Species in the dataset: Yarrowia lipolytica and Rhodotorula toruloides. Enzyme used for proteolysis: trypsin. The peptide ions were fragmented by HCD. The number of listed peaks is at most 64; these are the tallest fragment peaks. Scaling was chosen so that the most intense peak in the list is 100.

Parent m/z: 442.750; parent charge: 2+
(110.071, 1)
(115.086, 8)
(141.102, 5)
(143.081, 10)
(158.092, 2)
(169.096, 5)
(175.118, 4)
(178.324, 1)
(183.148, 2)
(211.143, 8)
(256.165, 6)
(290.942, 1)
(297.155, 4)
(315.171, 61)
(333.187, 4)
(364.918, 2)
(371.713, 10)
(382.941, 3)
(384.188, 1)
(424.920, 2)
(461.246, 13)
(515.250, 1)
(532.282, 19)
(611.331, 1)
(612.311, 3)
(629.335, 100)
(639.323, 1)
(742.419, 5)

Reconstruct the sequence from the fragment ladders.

For the precursor at m/z 442.750 in charge state 2+, the neutral mass is 883.485 Da.

The y ladder begins at 19.018 (water plus a proton) and is read from the C-terminus:
y1 175.118: +156.100 = R
y3 333.187: +158.069 = possibly A + S, or G + T (order not shown)
y4 461.246: +128.059 = Q
y5 532.282: +71.036 = A
y6 629.335: +97.053 = P
y7 742.419: +113.084 = L/I
From the final y ion to the full peptide (MH+): 142.07 = a mass that would fit A + A

b ladder from the N-terminus, baseline proton = 1.007:
b2 143.081: +142.074 = a mass that would fit A + A
b3 256.165: +113.084 = L/I

These steps get as far as <142.074>LPAQ<158.069>R, leaving the gaps open. Mass does not tell L from I, so L stands for either.

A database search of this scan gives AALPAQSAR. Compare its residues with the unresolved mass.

AA weighs 142.074, for the gap of 142.074.
SA weighs 158.069, for the gap of 158.069.
The whole peptide comes to 883.488 Da, against 883.485 measured.

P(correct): 0.99
Assigned peaks: a2 = 115.086, PA-CO internal = 141.102, b2 = 143.081, y1-NH3 = 158.092, PA internal = 169.096, y1 = 175.118, LP-CO internal = 183.148, LP internal = 211.143, b3 = 256.165, PAQ internal = 297.155, y6²⁺ = 315.171, y3 = 333.187, y7²⁺ = 371.713, PAQS internal = 384.188, y4 = 461.246, y5-NH3 = 515.250, y5 = 532.282, y6-NH3 = 612.311, y6 = 629.335, y7 = 742.419